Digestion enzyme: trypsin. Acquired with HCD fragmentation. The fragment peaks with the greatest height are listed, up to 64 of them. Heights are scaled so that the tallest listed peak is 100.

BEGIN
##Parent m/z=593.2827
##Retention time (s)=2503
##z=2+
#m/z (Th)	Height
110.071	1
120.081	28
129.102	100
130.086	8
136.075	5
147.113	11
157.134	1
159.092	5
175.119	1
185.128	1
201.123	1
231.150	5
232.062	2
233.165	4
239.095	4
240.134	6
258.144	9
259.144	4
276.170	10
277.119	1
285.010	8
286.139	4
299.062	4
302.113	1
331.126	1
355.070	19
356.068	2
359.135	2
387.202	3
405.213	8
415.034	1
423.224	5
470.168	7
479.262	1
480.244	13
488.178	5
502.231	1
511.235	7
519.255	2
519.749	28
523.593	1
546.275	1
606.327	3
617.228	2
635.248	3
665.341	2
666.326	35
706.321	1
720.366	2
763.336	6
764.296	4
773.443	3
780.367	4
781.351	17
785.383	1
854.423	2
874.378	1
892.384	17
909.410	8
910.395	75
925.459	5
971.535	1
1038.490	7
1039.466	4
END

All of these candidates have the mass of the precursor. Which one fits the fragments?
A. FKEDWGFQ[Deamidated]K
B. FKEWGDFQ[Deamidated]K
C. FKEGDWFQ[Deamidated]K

A

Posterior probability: 99%
Fragment ions: {"129.102": "y1-H2O", "666.326": "y5", "120.081": "imm F", "519.749": "y8^2", "781.351": "y6", "480.244": "y4", "147.113": "y1", "276.170": "b2", "258.144": "y2-H2O", "130.086": "y1-NH3", "405.213": "b3", "511.235": "y8-NH3^2", "1038.490": "y8", "763.336": "b6", "423.224": "y3", "488.178": "internal EDWG", "159.092": "imm W", "1039.466": "b8", "259.144": "b2-NH3", "387.202": "b3-H2O", "359.135": "internal DWG", "502.231": "b4-H2O", "706.321": "b5", "277.119": "internal FQ[Deamidated]", "302.113": "internal DW"}